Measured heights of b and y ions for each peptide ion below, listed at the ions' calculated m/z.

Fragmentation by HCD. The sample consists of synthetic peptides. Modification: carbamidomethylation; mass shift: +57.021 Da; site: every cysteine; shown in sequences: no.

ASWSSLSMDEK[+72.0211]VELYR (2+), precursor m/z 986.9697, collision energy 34
159.076	7	b2
175.119	48	y1
338.182	32	y2
345.156	7	b3
432.188	4	b4
451.266	16	y3
580.309	17	y4
679.377	11	y5
879.493	17	y6
1008.536	29	y7
1123.563	42	y8
1254.604	35	y9
1341.635	100	y10
1454.720	30	y11
1541.752	30	y12
1628.784	24	y13

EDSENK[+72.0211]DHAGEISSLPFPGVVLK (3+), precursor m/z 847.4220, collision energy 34
147.113	15	y1
245.077	10	b2
260.197	6	y2
359.265	14	y3
428.768	14	y8²⁺
612.408	91	y6
642.752	6	b11²⁺
759.476	14	y7
856.529	100	y8
1056.645	8	y10
1143.677	12	y11
1284.497	22	b11
1397.582	9	b12

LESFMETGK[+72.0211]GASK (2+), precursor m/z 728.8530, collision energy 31
147.113	18	y1
234.145	20	y2
243.134	100	b2
305.182	11	y3
310.174	9	y6²⁺
330.166	42	b3
362.203	42	y4
425.219	1	y8²⁺
477.234	4	b4
490.740	6	y9²⁺
562.320	11	y5
564.274	3	y10²⁺
608.275	1	b5
619.341	42	y6
672.311	2	y12²⁺
720.389	57	y7
849.431	71	y8
980.472	80	y9
1095.503	1	b9
1127.540	32	y10
1214.572	62	y11
1223.561	1	b11
1343.615	8	y12